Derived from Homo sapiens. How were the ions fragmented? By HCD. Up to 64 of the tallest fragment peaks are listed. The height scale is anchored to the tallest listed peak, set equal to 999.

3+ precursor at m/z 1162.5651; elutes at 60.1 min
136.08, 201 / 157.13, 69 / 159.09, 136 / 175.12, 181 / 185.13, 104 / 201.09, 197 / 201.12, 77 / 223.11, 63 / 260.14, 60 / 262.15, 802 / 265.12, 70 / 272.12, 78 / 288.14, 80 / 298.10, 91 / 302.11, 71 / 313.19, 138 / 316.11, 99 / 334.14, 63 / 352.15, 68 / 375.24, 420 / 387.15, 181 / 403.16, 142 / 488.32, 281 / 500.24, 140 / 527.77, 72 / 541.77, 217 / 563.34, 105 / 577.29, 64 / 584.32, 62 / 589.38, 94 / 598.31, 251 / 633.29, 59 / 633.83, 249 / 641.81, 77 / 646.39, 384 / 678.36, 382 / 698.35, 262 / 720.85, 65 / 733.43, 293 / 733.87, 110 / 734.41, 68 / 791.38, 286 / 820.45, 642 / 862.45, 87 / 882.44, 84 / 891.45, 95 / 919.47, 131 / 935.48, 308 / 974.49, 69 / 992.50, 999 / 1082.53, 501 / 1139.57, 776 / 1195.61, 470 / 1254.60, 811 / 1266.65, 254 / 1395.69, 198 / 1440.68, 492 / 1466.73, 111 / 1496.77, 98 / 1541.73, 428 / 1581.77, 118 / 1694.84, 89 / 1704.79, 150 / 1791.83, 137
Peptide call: ALQLHDPSGYLAEADLSYTWDFGDSSGTLISR
How sure: firm, 99%
Precursor error: +8.9 ppm
Matched intensity: 94%
Bond coverage: 26 of 31
From protein: Melanocyte protein PMEL (PMEL, P40967)
Location: 241-272
Taxon: Homo sapiens
Measured neutral mass: 3484.673 Da
Residues the ladder does not order: A1-L2, L4-D6, P7-S8, G27-T28
Identified fragments: 992.50 y10; 1254.60 y12; 262.15 y2; 1139.57 y11; 820.45 y8; 1082.53 b10; 1440.68 y13; 1195.61 b11; 1541.73 y14; 375.24 y3; 646.39 y6; 678.36 b6; 935.48 y9; 733.43 y7; 791.38 b15++; 488.32 y4; 698.35 b13++; 1266.65 b12; 598.31 b11++; 633.83 b12++; 541.77 b10++; 136.08 immonium Y; 1395.69 b13; 201.09 internal-AE; 175.12 y1; 387.15 internal-AEAD; 1704.79 y15; 403.16 internal-TWD; 313.19 b3; 1791.83 y16; 159.09 immonium W; 919.47 b9; 1581.77 b15; 1466.73 b14; 733.87 b14++; 185.13 b2; 316.11 internal-EAD; 891.45 b17++; 298.10 internal-EAD-H2O; 1694.84 b16; 862.45 b8; 882.44 b17-H2O++; 288.14 internal-TW; 272.12 internal-AEA; 201.12 internal-LS; 302.11 internal-WD; 265.12 internal-YT; 157.13 a2; 974.49 y10-H2O; 352.15 internal-SYT; 720.85 y13++; 334.14 internal-SYT-H2O; 260.14 internal-TW-CO